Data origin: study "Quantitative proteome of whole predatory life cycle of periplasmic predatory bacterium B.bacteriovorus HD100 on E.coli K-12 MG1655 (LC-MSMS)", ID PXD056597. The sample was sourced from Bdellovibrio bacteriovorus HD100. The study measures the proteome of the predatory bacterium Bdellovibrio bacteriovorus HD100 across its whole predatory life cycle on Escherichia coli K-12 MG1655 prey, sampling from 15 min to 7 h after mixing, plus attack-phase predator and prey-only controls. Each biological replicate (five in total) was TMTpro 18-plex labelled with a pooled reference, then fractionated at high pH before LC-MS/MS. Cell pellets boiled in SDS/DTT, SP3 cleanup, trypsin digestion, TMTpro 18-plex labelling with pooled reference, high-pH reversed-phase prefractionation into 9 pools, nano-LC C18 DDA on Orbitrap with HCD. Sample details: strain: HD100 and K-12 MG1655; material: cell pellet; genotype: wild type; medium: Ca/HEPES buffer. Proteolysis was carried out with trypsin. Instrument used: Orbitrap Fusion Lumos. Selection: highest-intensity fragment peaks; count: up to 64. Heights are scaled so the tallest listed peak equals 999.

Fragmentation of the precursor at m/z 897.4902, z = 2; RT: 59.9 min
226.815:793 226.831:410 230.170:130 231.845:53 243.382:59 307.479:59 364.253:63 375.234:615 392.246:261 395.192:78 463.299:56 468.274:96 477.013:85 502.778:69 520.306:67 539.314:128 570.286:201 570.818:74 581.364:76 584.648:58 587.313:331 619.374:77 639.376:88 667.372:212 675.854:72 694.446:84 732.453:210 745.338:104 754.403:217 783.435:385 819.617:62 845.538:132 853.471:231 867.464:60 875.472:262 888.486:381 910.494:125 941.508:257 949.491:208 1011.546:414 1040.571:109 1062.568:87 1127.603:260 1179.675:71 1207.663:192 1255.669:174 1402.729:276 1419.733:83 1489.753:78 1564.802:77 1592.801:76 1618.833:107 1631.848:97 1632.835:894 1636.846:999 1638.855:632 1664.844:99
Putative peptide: (+304.21)-SFQSVGTPVPDTVR - near certain, 99%
Chemical formula: C73[13C]7H129N19[15N]2O25
Explained intensity: 43%
Bonds covered: 9 of 13
Source protein: tRNA pseudouridine synthase A (truA, Q6MQH6)
Protein's organism: Bdellovibrio bacteriovorus
Precursor neutral mass: 1792.966 Da
Order not fixed by the main ion series: P8-V9, P10-D11, T12-R14
Identified fragments: a1 364.253, y3 375.234, b1 392.246, b2 539.314, y5-NH3 570.286, y5 587.313, a3 639.376, b3 667.372, b4 754.403, y7 783.435, b5 853.471, y8-NH3 867.464, precursor-H2O²⁺ 888.486, b6 910.494, y9 941.508, b7 1011.546, y10 1040.571, y11 1127.603, b9 1207.663, y12 1255.669, y13 1402.729, b11 1419.733